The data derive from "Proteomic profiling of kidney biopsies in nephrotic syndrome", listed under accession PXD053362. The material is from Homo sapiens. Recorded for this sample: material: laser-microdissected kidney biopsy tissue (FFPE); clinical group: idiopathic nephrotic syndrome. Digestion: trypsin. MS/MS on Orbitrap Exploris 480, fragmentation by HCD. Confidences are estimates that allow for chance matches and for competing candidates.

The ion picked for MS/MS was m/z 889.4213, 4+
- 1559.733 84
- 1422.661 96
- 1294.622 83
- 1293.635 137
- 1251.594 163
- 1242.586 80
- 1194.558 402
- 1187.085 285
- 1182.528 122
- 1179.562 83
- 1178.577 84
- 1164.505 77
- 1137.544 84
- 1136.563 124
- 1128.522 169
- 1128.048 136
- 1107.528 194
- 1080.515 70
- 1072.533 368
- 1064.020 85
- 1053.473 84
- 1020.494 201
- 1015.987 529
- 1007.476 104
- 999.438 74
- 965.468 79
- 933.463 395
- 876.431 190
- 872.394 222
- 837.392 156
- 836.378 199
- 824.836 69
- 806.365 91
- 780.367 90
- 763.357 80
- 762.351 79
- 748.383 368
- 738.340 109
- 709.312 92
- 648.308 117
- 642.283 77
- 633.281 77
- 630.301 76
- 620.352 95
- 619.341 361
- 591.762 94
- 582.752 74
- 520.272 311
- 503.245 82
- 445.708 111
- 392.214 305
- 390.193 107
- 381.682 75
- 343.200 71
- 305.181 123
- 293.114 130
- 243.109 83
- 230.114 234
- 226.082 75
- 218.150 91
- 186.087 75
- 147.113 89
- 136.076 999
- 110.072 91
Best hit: K[Hex]DIENQYETQITQIEHEVSSSGQEVQSSAK
Probability correct: 55%
Competing matches: nothing close
Measured neutral mass: 3553.656 Da
Ion assignments: 110.072: immonium H, 136.076: immonium Y, 147.113: y1, 186.087: int. GQ, 218.150: y2, 230.114: int. TQ, 243.109: int. NQ, 293.114: int. YE, 305.181: y3, 343.200: int. TQI, 381.682: b5^2+, 392.214: y4, 445.708: b6^2+, 503.245: y5-NH3, 520.272: y5, 582.752: b8-H2O^2+, 591.762: b8^2+, 619.341: y6, 630.301: b4-H2O, 633.281: b9-H2O^2+, 642.283: b9^2+, 648.308: b4, 748.383: y7, 762.351: b5, 780.367: y15^2+, 836.378: y16-NH3^2+, 872.394: b6-H2O, 933.463: y9, 965.468: y18^2+, 1007.476: y19-NH3^2+, 1015.987: y19^2+, 1020.494: y10, 1053.473: b7, 1064.020: y20-NH3^2+, 1072.533: y20^2+, 1107.528: y11, 1128.048: y21-NH3^2+, 1136.563: y21^2+, 1164.505: b8-H2O, 1178.577: y22-NH3^2+, 1182.528: b8, 1187.085: y22^2+, 1194.558: y12, 1242.586: y23-H2O^2+, 1251.594: y23^2+, 1293.635: y13, 1422.661: y14, 1559.733: y15